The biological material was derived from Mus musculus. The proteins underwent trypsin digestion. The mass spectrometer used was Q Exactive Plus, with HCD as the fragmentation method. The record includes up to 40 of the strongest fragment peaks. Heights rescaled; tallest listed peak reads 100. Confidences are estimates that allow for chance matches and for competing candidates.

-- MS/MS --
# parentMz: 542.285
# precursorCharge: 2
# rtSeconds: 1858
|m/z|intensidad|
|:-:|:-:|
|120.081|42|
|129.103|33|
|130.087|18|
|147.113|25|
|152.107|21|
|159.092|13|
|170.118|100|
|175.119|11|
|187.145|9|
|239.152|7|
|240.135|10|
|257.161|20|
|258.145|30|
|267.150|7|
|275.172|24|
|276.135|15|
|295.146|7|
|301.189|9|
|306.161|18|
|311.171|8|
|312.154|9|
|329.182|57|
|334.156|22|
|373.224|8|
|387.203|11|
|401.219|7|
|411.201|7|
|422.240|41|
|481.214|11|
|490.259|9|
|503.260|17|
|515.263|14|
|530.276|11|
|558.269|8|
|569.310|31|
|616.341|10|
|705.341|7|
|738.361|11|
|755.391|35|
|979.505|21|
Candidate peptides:
#1 NK[hydroxyisobutyryl]WFFQK (0.90)
Mods: hydroxyisobutyrylation on K2; Chemical formula: C54H74N12O12; Cleavages seen: 5 of 6; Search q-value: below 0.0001; Source protein: Large ribosomal subunit protein eL27 (Rpl27, P61358); Position in protein: 127-133; Organism: Mus musculus; Residues the ladder does not order: N1-K2
Matched peaks:
| m/z | ion |
|---|---|
| 147.113 | y1 |
| 275.172 | y2 |
| 422.240 | y3 |
| 569.310 | y4 |
| 755.391 | y5 |
| 329.182 | b2 |
| 515.263 | b3 |
| 129.103 | y1-H2O |
| 130.087 | y1-NH3 |
| 257.161 | y2-H2O |
| 258.145 | y2-NH3 |
| 738.361 | y5-NH3 |
| 311.171 | b2-H2O |
| 312.154 | b2-NH3 |
| 301.189 | a2 |
| 267.150 | internal-FF-CO |
| 276.135 | internal-FQ |
| 295.146 | internal-FF |
| 306.161 | internal-WF-CO |
| 334.156 | internal-WF |
| 373.224 | internal-K[hydroxyisobutyryl]W-CO |
| 401.219 | internal-K[hydroxyisobutyryl]W |
| 120.081 | imm. F |
| 159.092 | imm. W |